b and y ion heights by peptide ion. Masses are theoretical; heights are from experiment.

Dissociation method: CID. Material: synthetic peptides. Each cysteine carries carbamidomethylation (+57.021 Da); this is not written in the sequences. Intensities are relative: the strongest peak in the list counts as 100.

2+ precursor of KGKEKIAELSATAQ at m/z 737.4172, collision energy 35
664.383(100) [b13(2+)]
628.864(27) [b12(2+)]
997.604(16) [b9]
673.370(15) [y13(2+)]
884.520(10) [b8]
719.357(10) [y7]
1155.673(9) [b11]
684.440(8) [b6]
755.477(8) [b7]
578.340(7) [b11(2+)]
1327.758(7) [b13]
1084.636(6) [b10]
1256.721(6) [b12]
590.314(5) [y6]
571.356(4) [b5]
644.859(3) [y12(2+)]
477.230(3) [y5]
790.394(3) [y8]
1031.573(3) [y10]
542.822(2) [b10(2+)]
390.198(2) [y4]
314.219(2) [b3]
1160.616(2) [y11]
1345.732(2) [y13]
319.161(2) [y3]
499.306(1) [b9(2+)]
443.261(1) [b4]
218.114(1) [y2]
903.478(1) [y9]
516.290(1) [y10(2+)]
1288.711(1) [y12]
580.812(1) [y11(2+)]
378.242(1) [b7(2+)]

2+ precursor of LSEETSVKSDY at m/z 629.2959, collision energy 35
512.235(100) [y4]
538.759(85) [b10(2+)]
799.383(74) [y7]
611.304(71) [y5]
698.336(67) [y6]
1076.511(50) [b10]
1057.468(39) [y9]
928.426(34) [y8]
746.357(25) [b7]
459.209(20) [b4]
961.484(19) [b9]
1144.500(16) [y10]
874.452(14) [b8]
560.256(13) [b5]
384.140(13) [y3]
297.108(11) [y2]
182.081(10) [y1]
201.123(9) [b2]
572.754(7) [y10(2+)]
330.166(5) [b3]
647.288(5) [b6]
437.729(2) [b8(2+)]
481.245(2) [b9(2+)]
400.195(2) [y7(2+)]
306.155(1) [y5(2+)]

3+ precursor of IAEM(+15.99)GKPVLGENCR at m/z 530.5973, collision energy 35
703.332(100) [y12(2+)]
738.850(59) [y13(2+)]
635.257(50) [y5]
638.810(25) [y11(2+)]
565.293(18) [y10(2+)]
478.268(17) [b9(2+)]
748.341(14) [y6]
374.674(13) [y6(2+)]
449.193(12) [y3]
578.235(10) [y4]
472.735(10) [y8(2+)]
842.444(9) [b8]
185.128(9) [b2]
318.132(7) [y5(2+)]
461.206(6) [b4]
421.726(6) [b8(2+)]
944.462(6) [y8]
646.323(5) [b6]
314.171(4) [b3]
571.300(3) [b11(2+)]
518.228(3) [b5]
955.528(3) [b9]
506.778(2) [b10(2+)]
372.191(2) [b7(2+)]
335.150(1) [y2]
628.321(1) [b12(2+)]
536.782(1) [y9(2+)]
743.376(1) [b7]
289.621(1) [y4(2+)]
847.409(1) [y7]
708.336(1) [b13(2+)]
175.119(1) [y1]
1012.550(1) [b10]
323.665(1) [b6(2+)]
225.100(1) [y3(2+)]
424.208(1) [y7(2+)]
1129.578(1) [y10]
1141.592(1) [b11]
1072.557(1) [y9]
168.078(1) [y2(2+)]

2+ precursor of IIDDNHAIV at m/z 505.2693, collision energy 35
783.363(100) [y7]
446.730(68) [b8(2+)]
892.452(29) [b8]
227.175(26) [b2]
779.368(23) [b7]
390.188(13) [b7(2+)]
668.336(7) [y6]
896.447(6) [y8]
342.202(5) [b3]
553.309(4) [y5]
457.229(3) [b4]
231.170(3) [y2]
448.727(2) [y8(2+)]
708.331(1) [b6]
392.185(1) [y7(2+)]
220.137(1) [y4(2+)]
571.272(1) [b5]
302.207(1) [y3]
354.669(1) [b6(2+)]
277.158(1) [y5(2+)]
334.672(1) [y6(2+)]

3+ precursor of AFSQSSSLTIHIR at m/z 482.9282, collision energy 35
614.836(100) [y11(2+)]
507.291(10) [y9(2+)]
219.113(9) [b2]
463.775(7) [y8(2+)]
571.320(7) [y10(2+)]
688.370(2) [y12(2+)]
320.200(2) [y5(2+)]
420.259(1) [y7(2+)]
425.262(1) [y3]
306.145(1) [b3]
639.394(1) [y5]
538.346(1) [y4]
434.203(1) [b4]
521.235(1) [b5]
269.677(1) [y4(2+)]
376.742(1) [y6(2+)]
288.203(1) [y2]
580.291(1) [b11(2+)]
608.267(1) [b6]
175.119(1) [y1]
636.833(1) [b12(2+)]
213.135(1) [y3(2+)]
695.299(1) [b7]
752.478(1) [y6]
839.510(1) [y7]
926.542(1) [y8]
1013.574(1) [y9]
909.431(1) [b9]
808.384(1) [b8]

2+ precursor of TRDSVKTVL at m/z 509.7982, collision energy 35
687.378(100) [b6]
444.251(100) [b8(2+)]
559.283(45) [b5]
559.381(45) [y5]
394.717(37) [b7(2+)]
373.183(11) [b3]
788.426(10) [b7]
231.170(10) [y2]
460.215(9) [b4]
460.313(9) [y4]
344.193(8) [b6(2+)]
258.156(4) [b2]
761.440(3) [y7]
646.413(3) [y6]
332.218(3) [y3]
381.224(1) [y7(2+)]
887.495(1) [b8]
459.274(1) [y8(2+)]
280.145(1) [b5(2+)]
280.194(1) [y5(2+)]
917.541(1) [y8]

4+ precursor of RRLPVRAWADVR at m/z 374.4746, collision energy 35
407.904(100) [b10(3+)]
274.187(30) [y2]
175.119(2) [y1]
175.120(2) [b4(3+)]
446.930(2) [y11(3+)]
535.299(1) [y9(2+)]
389.214(1) [y3]
157.108(1) [b2(2+)]
460.251(1) [y4]
440.926(1) [b11(3+)]
357.202(1) [y9(3+)]
260.177(1) [b6(3+)]
486.772(1) [y8(2+)]
313.210(1) [b2]
213.650(1) [b3(2+)]
345.882(1) [b8(3+)]
591.841(1) [y10(2+)]
553.838(1) [b9(2+)]
369.561(1) [b9(3+)]
425.280(1) [b7(2+)]
437.238(1) [y7(2+)]
324.851(1) [y8(3+)]
283.856(1) [b7(3+)]
394.896(1) [y10(3+)]
611.352(1) [b10(2+)]
311.711(1) [b5(2+)]
646.331(1) [y5]
195.111(1) [y3(2+)]
262.177(1) [b4(2+)]
230.629(1) [y4(2+)]
359.188(1) [y6(2+)]
291.828(1) [y7(3+)]
426.294(1) [b3]
717.368(1) [y6]
208.143(1) [b5(3+)]
523.346(1) [b4]
518.320(1) [b8(2+)]

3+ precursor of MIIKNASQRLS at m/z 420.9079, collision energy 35
508.796(100) [y9(2+)]
565.338(31) [y10(2+)]
245.132(13) [b2]
452.254(7) [y8(2+)]
503.294(6) [y4]
379.715(4) [b7(2+)]
578.337(3) [b10(2+)]
590.326(2) [y5]
775.406(2) [y7]
336.199(1) [b6(2+)]
375.235(1) [y3]
521.795(1) [b9(2+)]
358.216(1) [b3]
295.666(1) [y5(2+)]
219.134(1) [y2]
671.391(1) [b6]
486.311(1) [b4]
331.185(1) [y6(2+)]
661.363(1) [y6]
600.354(1) [b5]
388.206(1) [y7(2+)]
252.150(1) [y4(2+)]
758.423(1) [b7]
300.681(1) [b5(2+)]
188.121(1) [y3(2+)]
903.501(1) [y8]

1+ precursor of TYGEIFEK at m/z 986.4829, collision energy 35
423.224(100) [y3]
722.372(93) [y6]
536.308(86) [y4]
840.377(29) [b7]
451.182(23) [b4]
665.350(21) [y5]
711.335(21) [b6]
564.266(18) [b5]
885.435(12) [y7]
322.140(6) [b3]
276.155(1) [y2]

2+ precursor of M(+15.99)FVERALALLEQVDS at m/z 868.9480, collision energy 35
1047.566(100) [b9]
1160.650(83) [b10]
758.913(72) [b13(2+)]
934.482(49) [b8]
690.330(39) [y6]
1289.692(27) [b11]
803.415(27) [y7]
816.427(26) [b14(2+)]
577.246(18) [y5]
645.350(18) [b11(2+)]
709.379(16) [b12(2+)]
750.360(12) [b6]
448.204(9) [y4]
580.828(8) [b10(2+)]
524.286(8) [b9(2+)]
672.362(7) [y12(2+)]
1417.751(5) [b12]
987.536(3) [y9]
679.323(3) [b5]
1343.717(2) [y12]
1214.674(2) [y11]
523.222(2) [b4]
394.180(2) [b3]
795.430(2) [y14(2+)]
320.145(2) [y3]
467.744(2) [b8(2+)]
1058.573(1) [y10]
863.444(1) [b7]
1442.785(1) [y13]
874.452(1) [y8]
295.111(1) [b2]
1516.819(1) [b13]
432.226(1) [b7(2+)]